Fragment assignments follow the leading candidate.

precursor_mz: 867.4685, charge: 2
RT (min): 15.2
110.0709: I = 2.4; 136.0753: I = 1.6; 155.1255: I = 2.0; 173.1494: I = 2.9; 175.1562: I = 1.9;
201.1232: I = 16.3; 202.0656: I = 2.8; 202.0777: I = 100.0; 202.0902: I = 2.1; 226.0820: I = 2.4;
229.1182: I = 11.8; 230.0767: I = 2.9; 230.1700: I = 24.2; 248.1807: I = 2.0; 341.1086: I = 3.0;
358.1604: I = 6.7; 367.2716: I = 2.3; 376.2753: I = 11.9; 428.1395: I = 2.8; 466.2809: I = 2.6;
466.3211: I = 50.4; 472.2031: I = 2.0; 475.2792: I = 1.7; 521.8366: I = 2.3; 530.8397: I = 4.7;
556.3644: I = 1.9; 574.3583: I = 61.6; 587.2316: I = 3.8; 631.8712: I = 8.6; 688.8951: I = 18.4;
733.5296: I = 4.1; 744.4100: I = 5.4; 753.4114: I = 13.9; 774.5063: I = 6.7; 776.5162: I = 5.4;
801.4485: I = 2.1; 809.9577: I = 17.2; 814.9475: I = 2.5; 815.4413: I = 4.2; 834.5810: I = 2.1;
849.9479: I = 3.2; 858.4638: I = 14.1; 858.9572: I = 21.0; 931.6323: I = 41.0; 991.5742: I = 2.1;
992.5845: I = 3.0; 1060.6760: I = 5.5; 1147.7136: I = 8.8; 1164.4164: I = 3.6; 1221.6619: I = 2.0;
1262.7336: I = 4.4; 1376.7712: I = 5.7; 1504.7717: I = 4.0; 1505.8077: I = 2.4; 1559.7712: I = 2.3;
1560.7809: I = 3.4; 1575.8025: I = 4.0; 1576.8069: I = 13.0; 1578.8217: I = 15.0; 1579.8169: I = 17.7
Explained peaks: {"a2": 201.1232, "b2": 229.1182, "int(ND)": 230.0767, "intact tag": 230.1700, "b3": 358.1604, "y1": 376.2753, "b4": 472.2031, "y5-18^2": 521.8366, "y5^2": 530.8397, "int(PTK[TMT6plex])": 556.3644, "y6^2": 574.3583, "b5": 587.2316, "y7^2": 631.8712, "y8^2": 688.8951, "y2": 733.5296, "y9-18^2": 744.4100, "y9^2": 753.4114, "y10-17^2": 801.4485, "y10^2": 809.9577, "y3": 834.5810, "prec-18^2": 858.4638, "prec-17^2": 858.9572, "y4": 931.6323, "y5": 1060.6760, "y6": 1147.7136, "y7": 1262.7336, "y8": 1376.7712, "y9": 1505.8077}
Likeliest peptide: DLENDSEPTK[TMT6plex]K[TMT6plex]
Probability correct: 99%
Formula: C68[13C]8H126N16[15N]2O27 | Theoretical neutral mass: 1732.9249 Da | Precursor mass error: -1.4 ppm | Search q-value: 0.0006 | Residues the ladder does not order: none

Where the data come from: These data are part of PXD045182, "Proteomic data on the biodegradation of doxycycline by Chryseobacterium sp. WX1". The origin of the sample is Chryseobacterium sp. P567. Recorded for this sample: strain: WX1; material: cells; time: 24 h; medium: doxycycline degradation medium. The digesting enzyme was trypsin. Data were collected with HCD fragmentation on Orbitrap Exploris 480.